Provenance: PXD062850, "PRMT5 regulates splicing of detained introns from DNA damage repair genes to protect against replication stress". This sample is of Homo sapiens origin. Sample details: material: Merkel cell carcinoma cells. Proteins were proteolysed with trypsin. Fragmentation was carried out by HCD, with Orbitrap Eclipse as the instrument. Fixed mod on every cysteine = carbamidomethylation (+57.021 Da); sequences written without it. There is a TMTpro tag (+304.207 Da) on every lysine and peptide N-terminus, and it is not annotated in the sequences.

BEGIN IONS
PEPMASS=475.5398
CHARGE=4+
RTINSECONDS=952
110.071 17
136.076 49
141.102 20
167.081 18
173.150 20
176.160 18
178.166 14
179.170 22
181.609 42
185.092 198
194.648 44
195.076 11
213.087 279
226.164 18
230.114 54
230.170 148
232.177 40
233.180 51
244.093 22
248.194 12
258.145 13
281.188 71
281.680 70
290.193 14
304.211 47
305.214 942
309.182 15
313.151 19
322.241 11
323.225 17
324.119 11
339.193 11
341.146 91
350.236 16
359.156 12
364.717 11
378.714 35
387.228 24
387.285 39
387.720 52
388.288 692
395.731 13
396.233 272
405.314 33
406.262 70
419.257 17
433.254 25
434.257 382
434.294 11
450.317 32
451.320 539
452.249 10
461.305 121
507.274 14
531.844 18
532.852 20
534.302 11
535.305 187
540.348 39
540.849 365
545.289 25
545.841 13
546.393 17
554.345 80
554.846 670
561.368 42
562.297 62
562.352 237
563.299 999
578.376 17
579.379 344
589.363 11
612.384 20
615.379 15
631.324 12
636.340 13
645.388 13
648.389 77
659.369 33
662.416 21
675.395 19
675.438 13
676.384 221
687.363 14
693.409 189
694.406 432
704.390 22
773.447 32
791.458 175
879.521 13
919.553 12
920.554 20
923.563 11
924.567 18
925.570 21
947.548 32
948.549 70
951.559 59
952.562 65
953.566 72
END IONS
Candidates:
#1 EELKPDQK, probability 99%
Modifications: only the fixed ones; Molecular formula: C66[13C]21H146N14[15N]6O25; Theoretical neutral mass: 1898.1295 Da; Precursor mass error: +0.3 ppm; Backbone bonds with an ion: 7 of 7
Fragment ions:
563.299	b2
305.214	cleaved tag
554.846	b4²⁺
451.320	y1
694.406	y3
434.257	b1
579.379	y2
213.087	int. PD
396.233	y4²⁺
562.352	y2-NH3
676.384	b3
185.092	int. PD-CO
535.305	a2
791.458	y4
341.146	int. PDQ
648.389	a3
281.680	y2-NH3²⁺
406.262	a1
387.720	y4-NH3²⁺
561.368	y2-H2O
773.447	y4-H2O
545.289	b2-H2O
387.228	y4-H2O²⁺
244.093	int. DQ
612.384	y5²⁺
226.164	y1²⁺
546.393	int. LK
290.193	y2²⁺
645.388	int. KPD
675.438	int. ELK
545.841	b4-H2O²⁺
434.294	y1-NH3
339.193	y3-NH3²⁺